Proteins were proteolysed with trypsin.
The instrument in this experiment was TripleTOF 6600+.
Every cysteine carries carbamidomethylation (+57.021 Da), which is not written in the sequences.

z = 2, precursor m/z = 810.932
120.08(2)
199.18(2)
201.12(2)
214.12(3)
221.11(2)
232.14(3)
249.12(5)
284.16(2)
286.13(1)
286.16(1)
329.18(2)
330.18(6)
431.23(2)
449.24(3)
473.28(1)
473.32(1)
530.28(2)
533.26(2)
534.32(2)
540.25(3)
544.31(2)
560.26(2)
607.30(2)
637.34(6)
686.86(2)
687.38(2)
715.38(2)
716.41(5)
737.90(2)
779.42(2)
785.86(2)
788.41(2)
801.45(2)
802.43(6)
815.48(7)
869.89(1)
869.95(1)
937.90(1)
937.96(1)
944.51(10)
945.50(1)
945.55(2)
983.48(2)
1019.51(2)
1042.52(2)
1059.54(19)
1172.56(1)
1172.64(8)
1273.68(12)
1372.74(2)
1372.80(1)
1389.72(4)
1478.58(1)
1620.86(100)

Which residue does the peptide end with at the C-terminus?
R, that is, arginine.

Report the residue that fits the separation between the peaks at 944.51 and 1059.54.
That is a gap of 115.03, so it matches aspartate (D) (residue mass 115.03).

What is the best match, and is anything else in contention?
FTVTLDEVNEKIGR, 0.99

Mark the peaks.
prec (1620.86), y9 (1059.54), y11 (1273.68), y8 (944.51), y10 (1172.64), y7 (815.48), b3-H2O (330.18), y11(2+) (637.34), prec-NH3(2+) (802.43), b2 (249.12), y6 (716.41), b12 (1389.72), int(VN) (214.12), y2 (232.14), b4 (449.24), imm(F) (120.08), int(TV) (201.12), b4-H2O (431.23), y9(2+) (530.28), b5-H2O (544.31), y12(2+) (686.86), b9 (1019.51), y9-NH3 (1042.52), y12 (1372.74), y4 (473.32)